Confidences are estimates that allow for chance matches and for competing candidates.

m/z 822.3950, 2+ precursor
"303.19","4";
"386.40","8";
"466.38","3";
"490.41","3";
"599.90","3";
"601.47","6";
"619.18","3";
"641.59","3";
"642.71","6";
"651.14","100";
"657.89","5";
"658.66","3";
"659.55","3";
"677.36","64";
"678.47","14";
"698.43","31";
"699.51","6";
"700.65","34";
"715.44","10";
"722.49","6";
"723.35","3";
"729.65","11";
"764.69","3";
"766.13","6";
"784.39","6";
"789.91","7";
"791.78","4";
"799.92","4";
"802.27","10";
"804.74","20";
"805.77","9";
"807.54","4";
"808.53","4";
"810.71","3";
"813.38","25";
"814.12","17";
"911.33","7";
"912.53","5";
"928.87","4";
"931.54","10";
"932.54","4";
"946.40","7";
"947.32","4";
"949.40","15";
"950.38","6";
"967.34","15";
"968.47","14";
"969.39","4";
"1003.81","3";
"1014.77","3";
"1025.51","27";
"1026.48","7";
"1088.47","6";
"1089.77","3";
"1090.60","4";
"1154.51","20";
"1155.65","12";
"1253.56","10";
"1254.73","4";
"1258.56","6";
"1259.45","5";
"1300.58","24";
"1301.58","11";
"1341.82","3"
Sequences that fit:
  SVGFVEGGSFPNYQR: 99%
Formula: C74H106N20O23
Monoisotopic mass: 1642.7740 Da
Mass error: +0.9 ppm
Bonds covered: 9 of 14
Observed mass: 1642.775 Da
Residues whose order the peaks leave open: S1-V2, S9-F10, P11-Y13, Q14-R15
Ion assignments: y2 = 303.19 | y5 = 677.36 | y7 = 911.33 | y8 = 968.47 | y9 = 1025.51 | y10 = 1154.51 | y11 = 1253.56 | y12^2 = 700.65 | y13^2 = 729.65 | b6 = 619.18 | b10 = 967.34 | b8-H2O = 715.44 | b9-H2O = 802.27 | b10-H2O = 949.40 | prec-H2O^2 = 813.38 | y5 M+1 = 678.47 | y7 M+1 = 912.53 | y8 M+1 = 969.39 | y9 M+1 = 1026.48 | y10 M+1 = 1155.65 | y11 M+1 = 1254.73

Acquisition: The study covers Bathymodiolus thermophilus and Bathymodiolus azoricus. Experimental condition: material: gill tissue. Protein cleavage by trypsin. MS2 resolution: low (0.5 m/z tolerance).